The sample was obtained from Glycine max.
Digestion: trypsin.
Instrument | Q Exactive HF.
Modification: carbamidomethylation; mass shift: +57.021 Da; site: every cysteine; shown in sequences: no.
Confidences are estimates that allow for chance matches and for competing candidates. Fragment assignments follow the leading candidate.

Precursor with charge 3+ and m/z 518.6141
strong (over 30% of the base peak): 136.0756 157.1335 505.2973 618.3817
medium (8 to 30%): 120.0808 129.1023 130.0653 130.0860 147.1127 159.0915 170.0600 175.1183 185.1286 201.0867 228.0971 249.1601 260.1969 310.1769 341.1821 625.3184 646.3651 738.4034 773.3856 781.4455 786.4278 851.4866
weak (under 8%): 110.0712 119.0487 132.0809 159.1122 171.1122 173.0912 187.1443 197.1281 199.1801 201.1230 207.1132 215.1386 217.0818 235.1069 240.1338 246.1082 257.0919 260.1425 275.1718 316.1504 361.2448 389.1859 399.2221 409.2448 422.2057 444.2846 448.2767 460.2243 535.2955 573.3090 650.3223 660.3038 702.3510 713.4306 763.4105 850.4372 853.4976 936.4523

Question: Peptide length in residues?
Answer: 14 residues.

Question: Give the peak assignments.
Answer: 129.1023 -> y1-H2O, 130.0860 -> y1-NH3, 136.0756 -> Y immonium, 147.1127 -> y1, 157.1335 -> int. IA-CO, 171.1122 -> int. LG, 173.0912 -> int. AE-CO, 185.1286 -> int. IA, 187.1443 -> int. TI-CO, 197.1281 -> int. TI-H2O, 201.0867 -> int. AE, 207.1132 -> int. AY-CO, 215.1386 -> int. TI, 228.0971 -> int. GST-H2O, 235.1069 -> int. AY, 246.1082 -> int. GST, 260.1425 -> b2, 260.1969 -> y2, 361.2448 -> y3, 389.1859 -> b3, 448.2767 -> y4, 505.2973 -> y5, 573.3090 -> b5, 618.3817 -> y6, 702.3510 -> b6, 773.3856 -> b7, 781.4455 -> y7, 936.4523 -> b8

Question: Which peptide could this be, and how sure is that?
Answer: MKEIAEAYLGSTIK
Reliability: 99%

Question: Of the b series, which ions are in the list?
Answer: b2, b3, b5, b6, b7 and b8.

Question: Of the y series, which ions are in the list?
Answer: y1, y2, y3, y4, y5, y6 and y7.